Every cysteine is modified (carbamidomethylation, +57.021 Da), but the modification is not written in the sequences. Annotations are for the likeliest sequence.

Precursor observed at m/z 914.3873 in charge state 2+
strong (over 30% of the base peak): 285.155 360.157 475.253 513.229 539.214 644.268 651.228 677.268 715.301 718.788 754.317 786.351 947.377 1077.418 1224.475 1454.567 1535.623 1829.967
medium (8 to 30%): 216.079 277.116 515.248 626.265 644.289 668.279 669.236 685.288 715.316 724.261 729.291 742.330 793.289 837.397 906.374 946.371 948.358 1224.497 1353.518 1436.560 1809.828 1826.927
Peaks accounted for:
475.253 → y5
513.229 → b5
644.268 → b6
715.301 → b7
786.351 → b8
946.371 → b9
1077.418 → b10
1224.475 → b11
1353.518 → b12
1454.567 → b13
626.265 → b6-H2O
1436.560 → b13-H2O
1535.623 → b14-H2O
277.116 → internal-FE
285.155 → internal-VGQ
Suggested sequence: TPDQAMAACMFETVGQA
How sure: high
Other possibilities: none
Protein match: YbjN domain-containing protein (CCNA_00527, A0A0H3C716)
Position in protein: 152-168
Protein's organism: Caulobacter vibrioides
Residues the ladder does not order: T1-A5, V14-A17

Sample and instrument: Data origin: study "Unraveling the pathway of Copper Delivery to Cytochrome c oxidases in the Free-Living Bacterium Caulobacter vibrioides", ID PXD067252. Species of origin: Caulobacter vibrioides NA1000. Sample conditions: strain: NA1000; material: whole cells. Proteolysis: trypsin. Instrument | timsTOF Pro.